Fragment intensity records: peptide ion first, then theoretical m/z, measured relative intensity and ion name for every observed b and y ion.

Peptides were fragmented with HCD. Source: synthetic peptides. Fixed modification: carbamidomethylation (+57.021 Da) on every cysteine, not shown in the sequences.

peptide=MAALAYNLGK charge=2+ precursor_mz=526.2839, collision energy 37
147.113	7	y1
203.085	100	b2
204.134	29	y2
274.122	73	b3
317.218	34	y3
387.206	2	b4
431.261	31	y4
594.325	33	y5
665.362	46	y6
778.446	15	y7
849.483	19	y8
920.520	10	y9

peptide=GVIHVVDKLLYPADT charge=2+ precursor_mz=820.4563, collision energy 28
235.092	3	y2
270.181	1	b3
306.130	2	y3
403.182	100	y4
407.240	18	b4
481.295	1	b9++
506.309	21	b5
537.837	2	b10++
566.246	24	y5
605.377	16	b6
619.369	6	b11++
667.895	4	b12++
685.869	13	y12++
703.414	7	b13++
720.404	6	b7
742.411	2	y13++
760.927	13	b14++
848.499	4	b8
920.509	1	y8
961.583	8	b9
1035.536	3	y9
1074.667	19	b10
1134.604	8	y10
1233.672	5	y11
1237.730	42	b11
1370.731	2	y12

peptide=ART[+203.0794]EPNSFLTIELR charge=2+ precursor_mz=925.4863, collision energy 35
175.119	50	y1
228.146	8	b2
288.203	100	y2
595.332	5	y10++
631.377	5	y5
744.461	5	y6
978.562	4	y8
1189.658	26	y10
1562.770	36	b12

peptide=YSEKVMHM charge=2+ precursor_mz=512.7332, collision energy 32
150.058	24	y1
251.103	34	b2
287.117	100	y2
323.164	11	y5++
387.685	8	y6++
418.158	54	y3
431.202	58	y7++
438.208	18	b7++
508.240	11	b4
517.226	42	y4
607.309	24	b5
645.321	55	y5
738.349	20	b6
774.364	43	y6
861.396	78	y7
875.408	14	b7

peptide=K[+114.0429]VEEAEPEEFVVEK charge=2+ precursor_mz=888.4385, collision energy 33
147.113	15	y1
276.155	21	y2
342.214	20	b2
375.224	36	y3
471.256	21	b3
474.292	15	y4
621.361	21	y5
651.796	5	b10++
671.336	11	b5
750.403	12	y6
800.378	27	b6
976.499	100	y8
1105.541	27	y9
1155.516	16	b9
1176.578	31	y10
1305.621	21	y11
1401.653	6	b11
1434.663	47	y12
1533.732	10	y13